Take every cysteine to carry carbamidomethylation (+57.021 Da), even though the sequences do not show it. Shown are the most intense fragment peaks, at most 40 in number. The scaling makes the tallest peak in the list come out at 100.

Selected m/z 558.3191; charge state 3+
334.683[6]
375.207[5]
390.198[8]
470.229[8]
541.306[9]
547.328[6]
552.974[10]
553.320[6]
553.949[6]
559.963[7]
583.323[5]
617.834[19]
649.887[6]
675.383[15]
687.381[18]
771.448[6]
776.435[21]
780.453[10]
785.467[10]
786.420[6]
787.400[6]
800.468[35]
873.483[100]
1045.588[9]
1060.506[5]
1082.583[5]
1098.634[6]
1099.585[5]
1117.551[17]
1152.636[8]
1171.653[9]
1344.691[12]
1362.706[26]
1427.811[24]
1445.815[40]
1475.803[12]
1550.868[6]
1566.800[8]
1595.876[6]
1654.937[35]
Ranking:
1. NLFKPSLPTQK(hib)WK - 0.85
Calculated mass: 1671.9348 Da
Backbone bonds with an ion: 7 of 12
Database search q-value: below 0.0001
Protein's organism: Mus musculus
Measured neutral mass: 1671.935 Da
Matched peaks:
547.328,y3
675.383,y4
776.435,y5
873.483,y6
649.887,y10(2+)
1445.815,y11
375.207,b3
687.381,b6
800.468,b7
1152.636,y9-H2O
1427.811,y11-H2O
771.448,y12-NH3(2+)
583.323,b5-NH3

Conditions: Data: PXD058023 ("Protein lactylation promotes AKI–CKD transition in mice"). This sample is of Mus musculus origin. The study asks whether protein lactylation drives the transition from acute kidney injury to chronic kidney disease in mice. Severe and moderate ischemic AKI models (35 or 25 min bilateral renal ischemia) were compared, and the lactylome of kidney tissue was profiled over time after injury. The sample: material: kidney. Cleaved with trypsin. The mass spectrometer was timsTOF Pro. Peaks come from MaxQuant's processed lists, in which most multiply charged fragments are given as 1+.